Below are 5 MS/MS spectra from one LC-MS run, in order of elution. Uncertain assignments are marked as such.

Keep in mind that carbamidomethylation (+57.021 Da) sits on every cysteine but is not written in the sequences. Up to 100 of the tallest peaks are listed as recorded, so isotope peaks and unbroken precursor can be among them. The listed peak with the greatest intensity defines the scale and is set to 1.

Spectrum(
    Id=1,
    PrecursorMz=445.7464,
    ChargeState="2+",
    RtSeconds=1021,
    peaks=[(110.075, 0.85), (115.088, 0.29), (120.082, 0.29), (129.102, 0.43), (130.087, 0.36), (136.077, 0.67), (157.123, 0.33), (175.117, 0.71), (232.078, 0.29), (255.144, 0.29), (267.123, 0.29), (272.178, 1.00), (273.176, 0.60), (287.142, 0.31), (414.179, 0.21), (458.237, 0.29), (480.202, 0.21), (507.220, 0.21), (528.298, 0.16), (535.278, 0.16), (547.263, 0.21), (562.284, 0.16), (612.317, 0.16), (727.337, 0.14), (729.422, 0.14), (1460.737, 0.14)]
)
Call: not identified

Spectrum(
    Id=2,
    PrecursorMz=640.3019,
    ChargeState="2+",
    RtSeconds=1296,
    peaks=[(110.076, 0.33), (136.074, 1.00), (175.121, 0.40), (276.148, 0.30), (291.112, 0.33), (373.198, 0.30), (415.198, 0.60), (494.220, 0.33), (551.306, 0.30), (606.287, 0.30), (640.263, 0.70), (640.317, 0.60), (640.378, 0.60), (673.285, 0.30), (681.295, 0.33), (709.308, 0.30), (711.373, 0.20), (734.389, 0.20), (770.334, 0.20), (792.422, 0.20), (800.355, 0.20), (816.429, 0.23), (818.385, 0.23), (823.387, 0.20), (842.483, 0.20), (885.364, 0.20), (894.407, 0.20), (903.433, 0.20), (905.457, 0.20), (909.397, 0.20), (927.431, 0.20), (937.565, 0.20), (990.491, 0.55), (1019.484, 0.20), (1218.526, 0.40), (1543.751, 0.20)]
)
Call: unidentified

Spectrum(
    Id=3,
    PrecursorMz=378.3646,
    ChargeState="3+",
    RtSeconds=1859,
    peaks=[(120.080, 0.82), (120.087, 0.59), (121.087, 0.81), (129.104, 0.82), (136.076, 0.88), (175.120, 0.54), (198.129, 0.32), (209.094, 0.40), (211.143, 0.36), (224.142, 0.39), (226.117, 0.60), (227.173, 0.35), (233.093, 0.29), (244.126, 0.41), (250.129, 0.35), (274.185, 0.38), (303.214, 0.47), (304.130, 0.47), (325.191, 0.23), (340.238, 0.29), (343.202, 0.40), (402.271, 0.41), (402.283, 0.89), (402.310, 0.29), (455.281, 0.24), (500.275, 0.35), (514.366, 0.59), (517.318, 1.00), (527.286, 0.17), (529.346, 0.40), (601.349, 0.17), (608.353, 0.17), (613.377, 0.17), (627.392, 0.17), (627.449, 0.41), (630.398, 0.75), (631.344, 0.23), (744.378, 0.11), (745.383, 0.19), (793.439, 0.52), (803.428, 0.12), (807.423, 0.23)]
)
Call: unassigned

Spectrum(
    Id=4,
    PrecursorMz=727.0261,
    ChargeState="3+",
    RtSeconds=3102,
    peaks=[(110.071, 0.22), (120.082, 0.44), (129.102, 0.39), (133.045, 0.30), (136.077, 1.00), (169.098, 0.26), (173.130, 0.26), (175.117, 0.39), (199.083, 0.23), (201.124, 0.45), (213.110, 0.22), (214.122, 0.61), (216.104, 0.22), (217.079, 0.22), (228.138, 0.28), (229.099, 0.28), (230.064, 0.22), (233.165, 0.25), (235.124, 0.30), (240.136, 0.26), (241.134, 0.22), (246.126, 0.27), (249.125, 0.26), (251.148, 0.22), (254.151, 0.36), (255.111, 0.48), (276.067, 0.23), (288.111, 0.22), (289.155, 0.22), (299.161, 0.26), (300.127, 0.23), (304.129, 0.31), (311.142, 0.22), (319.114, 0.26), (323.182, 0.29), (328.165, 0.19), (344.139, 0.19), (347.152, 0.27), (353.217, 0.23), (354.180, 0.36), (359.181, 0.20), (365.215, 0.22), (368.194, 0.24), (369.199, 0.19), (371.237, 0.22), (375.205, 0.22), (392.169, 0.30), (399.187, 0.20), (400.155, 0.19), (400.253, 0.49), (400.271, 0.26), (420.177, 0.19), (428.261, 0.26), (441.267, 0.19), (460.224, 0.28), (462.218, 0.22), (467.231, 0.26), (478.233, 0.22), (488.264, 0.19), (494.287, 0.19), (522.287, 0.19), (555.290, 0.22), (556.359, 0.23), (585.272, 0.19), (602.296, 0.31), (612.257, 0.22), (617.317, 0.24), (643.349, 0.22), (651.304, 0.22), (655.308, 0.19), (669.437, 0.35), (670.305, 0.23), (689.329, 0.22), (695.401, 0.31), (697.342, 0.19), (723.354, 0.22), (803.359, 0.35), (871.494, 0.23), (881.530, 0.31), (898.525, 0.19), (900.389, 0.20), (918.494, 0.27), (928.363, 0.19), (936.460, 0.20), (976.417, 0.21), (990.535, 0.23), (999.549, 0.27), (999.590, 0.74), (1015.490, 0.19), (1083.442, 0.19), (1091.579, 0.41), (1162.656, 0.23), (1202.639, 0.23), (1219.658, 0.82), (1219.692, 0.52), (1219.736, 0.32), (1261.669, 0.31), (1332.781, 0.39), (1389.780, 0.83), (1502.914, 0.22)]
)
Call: unassigned

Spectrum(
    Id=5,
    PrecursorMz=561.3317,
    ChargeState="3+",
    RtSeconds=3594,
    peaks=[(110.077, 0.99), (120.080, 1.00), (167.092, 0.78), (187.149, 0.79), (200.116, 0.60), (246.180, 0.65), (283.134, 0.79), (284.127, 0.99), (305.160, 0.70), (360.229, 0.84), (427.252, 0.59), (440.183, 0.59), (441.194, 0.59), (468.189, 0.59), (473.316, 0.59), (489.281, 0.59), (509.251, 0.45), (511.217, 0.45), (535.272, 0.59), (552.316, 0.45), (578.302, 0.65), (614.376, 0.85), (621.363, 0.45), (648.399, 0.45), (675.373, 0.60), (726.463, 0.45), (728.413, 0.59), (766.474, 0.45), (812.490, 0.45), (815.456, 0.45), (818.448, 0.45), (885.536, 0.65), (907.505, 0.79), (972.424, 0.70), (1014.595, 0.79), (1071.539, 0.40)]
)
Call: unassigned

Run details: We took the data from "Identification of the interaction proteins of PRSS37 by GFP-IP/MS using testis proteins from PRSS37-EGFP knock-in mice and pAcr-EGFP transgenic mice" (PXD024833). organism=Mus musculus. Experimental condition: material: testis; genotype: PRSS37-EGFP knock-in heterozygous; extract: anti-GFP immunoprecipitation. Enzyme: trypsin. Measured on TripleTOF 5600.